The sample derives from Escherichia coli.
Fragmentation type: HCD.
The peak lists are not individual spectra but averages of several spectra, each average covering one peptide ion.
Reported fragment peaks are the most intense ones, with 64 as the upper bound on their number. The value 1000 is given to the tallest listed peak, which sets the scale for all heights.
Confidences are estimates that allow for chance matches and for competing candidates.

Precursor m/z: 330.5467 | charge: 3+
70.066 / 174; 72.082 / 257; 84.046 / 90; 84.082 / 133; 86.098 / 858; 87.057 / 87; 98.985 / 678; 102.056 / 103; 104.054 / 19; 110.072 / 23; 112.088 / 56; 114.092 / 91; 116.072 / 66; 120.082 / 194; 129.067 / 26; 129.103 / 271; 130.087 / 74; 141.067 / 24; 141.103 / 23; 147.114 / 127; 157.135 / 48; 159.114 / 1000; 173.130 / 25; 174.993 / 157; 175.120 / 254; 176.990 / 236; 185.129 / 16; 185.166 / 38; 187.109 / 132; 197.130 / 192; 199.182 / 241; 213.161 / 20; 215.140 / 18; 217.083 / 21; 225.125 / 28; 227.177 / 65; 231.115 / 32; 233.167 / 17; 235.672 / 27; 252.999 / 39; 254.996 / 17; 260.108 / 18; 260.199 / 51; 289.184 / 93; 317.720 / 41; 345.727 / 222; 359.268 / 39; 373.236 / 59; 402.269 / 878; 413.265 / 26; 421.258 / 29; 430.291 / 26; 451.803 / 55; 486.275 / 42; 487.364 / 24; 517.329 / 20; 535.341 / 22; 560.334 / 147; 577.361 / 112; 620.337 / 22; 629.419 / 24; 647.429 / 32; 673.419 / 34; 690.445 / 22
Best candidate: SVLIFVRR
Assignment confidence: high, 99%
Other possibilities: none found
Mods: none; Formula: C46H80N14O10; Calculated monoisotopic mass: 988.6182 Da; Source protein: 1,4-alpha-glucan branching enzyme GlgB (glgB, P07762); Residues: 637-644; Taxon: Escherichia coli; Order not shown by the fragments: V6-R7
Assignments: 72.082 V immonium, 86.098 L/I immonium, 112.088 R-NH3 immonium, 120.082 F immonium, 159.114 a_2+, 175.120 y_1+, 185.166 internal-VL-CO, 187.109 b_2+, 199.182 internal-LI-CO, 213.161 internal-VL, 227.177 internal-LI, 289.184 y_4++, 345.727 y_5++, 402.269 y_6++, 430.291 y_3+, 451.803 y_7++, 577.361 y_4+, 673.419 y_5-NH3+, 690.445 y_5+